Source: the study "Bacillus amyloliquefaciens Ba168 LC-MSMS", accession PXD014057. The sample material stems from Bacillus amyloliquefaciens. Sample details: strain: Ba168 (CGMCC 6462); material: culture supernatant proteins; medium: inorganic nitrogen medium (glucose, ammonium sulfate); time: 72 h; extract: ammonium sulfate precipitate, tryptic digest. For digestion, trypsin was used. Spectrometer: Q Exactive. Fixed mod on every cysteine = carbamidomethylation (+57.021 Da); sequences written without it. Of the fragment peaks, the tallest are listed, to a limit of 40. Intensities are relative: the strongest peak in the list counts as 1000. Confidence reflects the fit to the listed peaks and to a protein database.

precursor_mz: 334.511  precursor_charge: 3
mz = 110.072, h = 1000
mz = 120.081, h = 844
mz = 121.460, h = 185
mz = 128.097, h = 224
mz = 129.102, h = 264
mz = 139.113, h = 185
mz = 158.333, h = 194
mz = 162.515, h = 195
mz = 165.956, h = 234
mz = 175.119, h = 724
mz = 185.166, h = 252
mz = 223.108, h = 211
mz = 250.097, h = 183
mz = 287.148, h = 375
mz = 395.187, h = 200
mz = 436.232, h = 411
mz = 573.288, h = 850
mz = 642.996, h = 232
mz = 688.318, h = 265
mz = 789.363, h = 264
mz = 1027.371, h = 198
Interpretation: VLTDHNFR
Conf.: 99%
Chemical formula: C44H68N14O13 | Intensity explained: 69% | Bond coverage: 5 of 7 | Taxon: Bacillus amyloliquefaciens | Measured neutral mass: 1000.511 Da | Order not shown by the fragments: V1-L2, N6-F7
Peaks accounted for:
mz = 110.072, h = 1000, id = imm H
mz = 120.081, h = 844, id = imm F
mz = 121.460, h = 185, id = n/a
mz = 128.097, h = 224, id = n/a
mz = 129.102, h = 264, id = n/a
mz = 139.113, h = 185, id = n/a
mz = 158.333, h = 194, id = n/a
mz = 162.515, h = 195, id = n/a
mz = 165.956, h = 234, id = n/a
mz = 175.119, h = 724, id = y1
mz = 185.166, h = 252, id = a2
mz = 223.108, h = 211, id = n/a
mz = 250.097, h = 183, id = n/a
mz = 287.148, h = 375, id = y4(2+)
mz = 395.187, h = 200, id = y6(2+)
mz = 436.232, h = 411, id = y3
mz = 573.288, h = 850, id = y4
mz = 642.996, h = 232, id = n/a
mz = 688.318, h = 265, id = y5
mz = 789.363, h = 264, id = y6
mz = 1027.371, h = 198, id = n/a